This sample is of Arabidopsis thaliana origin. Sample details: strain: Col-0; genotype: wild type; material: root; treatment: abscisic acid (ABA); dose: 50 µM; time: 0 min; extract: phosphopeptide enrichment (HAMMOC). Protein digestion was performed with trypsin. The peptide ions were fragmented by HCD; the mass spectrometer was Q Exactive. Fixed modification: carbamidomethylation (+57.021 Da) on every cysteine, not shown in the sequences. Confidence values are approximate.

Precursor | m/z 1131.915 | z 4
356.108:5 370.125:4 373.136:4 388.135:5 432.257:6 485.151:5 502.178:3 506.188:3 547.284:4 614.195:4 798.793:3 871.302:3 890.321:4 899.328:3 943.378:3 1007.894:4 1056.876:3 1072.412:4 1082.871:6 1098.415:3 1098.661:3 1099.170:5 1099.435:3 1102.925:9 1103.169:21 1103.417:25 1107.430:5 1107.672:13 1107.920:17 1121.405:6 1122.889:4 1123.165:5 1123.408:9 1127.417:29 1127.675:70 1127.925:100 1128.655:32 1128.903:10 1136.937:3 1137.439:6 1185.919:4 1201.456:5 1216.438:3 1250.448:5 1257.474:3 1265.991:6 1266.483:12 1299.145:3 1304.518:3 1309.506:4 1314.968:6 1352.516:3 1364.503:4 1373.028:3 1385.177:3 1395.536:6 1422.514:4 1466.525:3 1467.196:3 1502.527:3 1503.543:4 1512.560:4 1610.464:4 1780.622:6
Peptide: QDEEEEEEEEKDYDVEEEEEEEEGHADS(ph)EEEDDKER
Confidence in the match: fairly confident
Modified residues: phosphorylation on S28
Intensity explained: 65%
Bonds covered: 13 of 35
Precursor neutral mass: 4523.631 Da
Assignments: {"b3-NH3": 356.108, "internal-EEE-H2O": 370.125, "b3": 373.136, "internal-EEE": 388.135, "y3": 432.257, "b4-NH3": 485.151, "b4": 502.178, "y4": 547.284, "b5-NH3": 614.195, "y13++": 798.793, "b7-H2O": 871.302, "b14-H2O++": 890.321, "b14++": 899.328, "y16-H3PO4++": 943.378, "y17-H3PO4++": 1007.894, "y17++": 1056.876, "y18-H3PO4++": 1072.412, "prec-H3PO4++++": 1107.430, "prec-H3PO4++++ M+1": 1107.672, "prec-H3PO4++++ M+2": 1107.920, "y18++": 1121.405, "prec-H2O++++": 1127.417, "prec-H2O++++ M+1": 1127.675, "prec-H2O++++ M+2": 1127.925, "y19-H3PO4++": 1136.937, "y19-H3PO4++ M+1": 1137.439, "y19++": 1185.919, "y20-H3PO4++": 1201.456, "y9": 1216.438, "y20++": 1250.448, "y11-H3PO4": 1304.518, "y21++": 1314.968, "y22++": 1364.503, "y23-H3PO4++": 1373.028, "b12-NH3": 1502.527, "y24++": 1503.543, "b14-NH3": 1780.622}